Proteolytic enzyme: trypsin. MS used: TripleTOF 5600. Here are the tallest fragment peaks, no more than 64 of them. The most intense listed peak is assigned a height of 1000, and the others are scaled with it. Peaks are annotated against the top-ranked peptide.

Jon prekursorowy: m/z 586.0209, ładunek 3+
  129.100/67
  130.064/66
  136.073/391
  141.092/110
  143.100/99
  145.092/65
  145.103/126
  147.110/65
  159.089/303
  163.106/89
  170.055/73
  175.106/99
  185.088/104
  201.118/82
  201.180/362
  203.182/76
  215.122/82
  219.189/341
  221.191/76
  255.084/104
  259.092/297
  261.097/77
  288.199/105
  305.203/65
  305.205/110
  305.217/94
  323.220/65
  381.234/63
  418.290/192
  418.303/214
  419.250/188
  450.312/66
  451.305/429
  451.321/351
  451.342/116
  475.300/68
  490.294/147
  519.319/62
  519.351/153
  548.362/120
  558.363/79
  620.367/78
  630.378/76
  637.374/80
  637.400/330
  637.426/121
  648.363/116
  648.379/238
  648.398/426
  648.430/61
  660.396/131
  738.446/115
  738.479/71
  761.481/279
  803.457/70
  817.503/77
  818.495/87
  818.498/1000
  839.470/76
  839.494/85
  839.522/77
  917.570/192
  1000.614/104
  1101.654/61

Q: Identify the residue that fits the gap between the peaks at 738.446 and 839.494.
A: The residue matching the gap of 101.048 is threonine (T), residue mass 101.048.

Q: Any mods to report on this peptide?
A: Reportable modification: yes; an iTRAQ 8-plex tag on the N-terminus and an iTRAQ 8-plex tag on K10.

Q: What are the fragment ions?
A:
  305.217 intact tag
  418.303 b1
  451.321 y1
  519.351 b2
  620.367 y2-NH3
  630.378 b3-H2O
  637.400 y2
  648.379 b3
  738.446 y3
  761.481 b4
  818.495 b5
  839.494 y4
  917.570 b6
  1000.614 b7-H2O
  1101.654 b8-H2O

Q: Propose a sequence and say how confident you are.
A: [iTRAQ8plex]-LTELGVTTWK[iTRAQ8plex]
Match confidence: near certain
Could also be: nothing close

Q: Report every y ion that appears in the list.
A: y1, y2, y3 and y4.